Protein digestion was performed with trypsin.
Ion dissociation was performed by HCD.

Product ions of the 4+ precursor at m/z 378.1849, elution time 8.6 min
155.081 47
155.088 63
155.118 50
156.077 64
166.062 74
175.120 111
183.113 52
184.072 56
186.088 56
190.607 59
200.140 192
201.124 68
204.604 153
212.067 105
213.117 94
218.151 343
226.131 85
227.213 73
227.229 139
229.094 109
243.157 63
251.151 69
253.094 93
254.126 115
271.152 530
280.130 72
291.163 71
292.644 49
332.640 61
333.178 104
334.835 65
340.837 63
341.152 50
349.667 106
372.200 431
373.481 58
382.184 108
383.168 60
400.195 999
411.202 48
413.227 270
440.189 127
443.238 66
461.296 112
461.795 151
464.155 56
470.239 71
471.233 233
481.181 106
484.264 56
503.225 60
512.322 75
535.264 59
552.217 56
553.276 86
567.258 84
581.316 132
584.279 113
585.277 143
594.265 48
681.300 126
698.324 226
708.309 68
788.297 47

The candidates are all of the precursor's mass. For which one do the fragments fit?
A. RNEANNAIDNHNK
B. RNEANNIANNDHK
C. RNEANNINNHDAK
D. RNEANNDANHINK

Answer: C
Count of matched b and y ions: 4 for A, 6 for B, 11 for C and 4 for D.

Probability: 0.99
Ions assigned: 218.15: y2, 333.18: y3, 470.24: y4, 584.28: y5, 292.64: y5²⁺, 698.32: y6, 349.67: y6²⁺, 271.15: b2, 400.20: b3, 471.23: b4, 585.28: b5, 200.14: y2-H2O, 201.12: y2-NH3, 254.13: b2-NH3, 382.18: b3-H2O, 383.17: b3-NH3, 243.16: a2, 372.20: a3, 443.24: a4, 186.09: internal-AN, 229.09: internal-NN, 253.09: internal-HD, 481.18: internal-NNHD